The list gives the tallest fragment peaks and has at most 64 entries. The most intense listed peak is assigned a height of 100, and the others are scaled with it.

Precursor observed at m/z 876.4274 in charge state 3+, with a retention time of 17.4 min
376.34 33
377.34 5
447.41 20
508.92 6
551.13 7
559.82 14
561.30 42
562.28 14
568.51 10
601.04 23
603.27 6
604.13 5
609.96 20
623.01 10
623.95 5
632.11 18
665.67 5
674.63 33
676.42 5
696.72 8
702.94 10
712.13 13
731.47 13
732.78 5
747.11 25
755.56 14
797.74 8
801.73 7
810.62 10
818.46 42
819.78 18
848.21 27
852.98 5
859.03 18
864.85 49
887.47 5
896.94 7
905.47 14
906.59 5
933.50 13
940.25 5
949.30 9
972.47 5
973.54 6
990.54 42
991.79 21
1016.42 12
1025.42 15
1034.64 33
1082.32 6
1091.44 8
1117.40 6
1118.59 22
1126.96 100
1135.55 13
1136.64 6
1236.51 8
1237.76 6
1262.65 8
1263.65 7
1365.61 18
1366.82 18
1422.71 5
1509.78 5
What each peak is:
y(1) 376.34
y(1) isotope 377.34
y(2) 447.41
y(8)^2+ 559.82
y(3) 561.30
y(3) isotope 562.28
b(9)^2+ 568.51
y(9)^2+ 603.27
b(10)-H2O^2+ 609.96
y(10)-H2O^2+ 623.01
y(10)^2+ 632.11
b(11)-H2O^2+ 674.63
b(4) 676.42
y(11)^2+ 696.72
b(12)-H2O^2+ 702.94
b(12)^2+ 712.13
y(4) 731.47
y(12)^2+ 747.11
b(13)^2+ 755.56
y(13)^2+ 797.74
b(14)-H2O^2+ 810.62
y(5) or b(6) 818.46
b(14)^2+ 819.78
b(15)^2+ 848.21
y(14)-H2O^2+ 852.98
b(7)-H2O 887.47
y(6) 933.50
b(17)^2+ 949.30
y(7)-H2O 972.47
y(7)-NH3 973.54
y(7) 990.54
b(8)-H2O 1016.42
b(18)-NH3^2+ or b(18)-H2O^2+ 1025.42
y(8) 1118.59
b(20)^2+ 1126.96
b(9) 1135.55
b(9) isotope 1136.64
b(10) 1236.51
y(10) 1262.65
y(10) isotope 1263.65
b(11) 1365.61
b(12) 1422.71
b(13) 1509.78
Best hit: (tmt)-EESTAASETTEGSQGDSK(ac)NAK(tmt)
Certainty: confident, 99%
Not ruled out: none found
Mods: a TMT 6/10/11-plex tag on the N-terminus, acetylation on K18 and a TMT 6/10/11-plex tag on K21
Mass error: -0.3 ppm
Backbone bonds with an ion: 13 of 20
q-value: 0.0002
Taxon: Homo sapiens

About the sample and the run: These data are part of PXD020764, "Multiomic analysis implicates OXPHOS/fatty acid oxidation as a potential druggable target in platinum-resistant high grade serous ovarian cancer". Sample: Homo sapiens. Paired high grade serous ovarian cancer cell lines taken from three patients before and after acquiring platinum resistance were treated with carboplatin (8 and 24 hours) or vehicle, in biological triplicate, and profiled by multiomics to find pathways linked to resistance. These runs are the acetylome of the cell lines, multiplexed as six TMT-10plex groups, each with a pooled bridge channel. Sample conditions: material: cells; health: high grade serous ovarian cancer; extract: acetyl-lysine peptide enrichment (acetylome); multiplexed conditions: cell line pairs (platinum-sensitive and resistant), carboplatin 8 h, 24 h or vehicle, plus bridge channel. The proteins were cleaved with trypsin. Mass spectrometer Orbitrap Fusion, fragmentation CID. Low-resolution MS/MS; allow 0.5 m/z on fragment masses.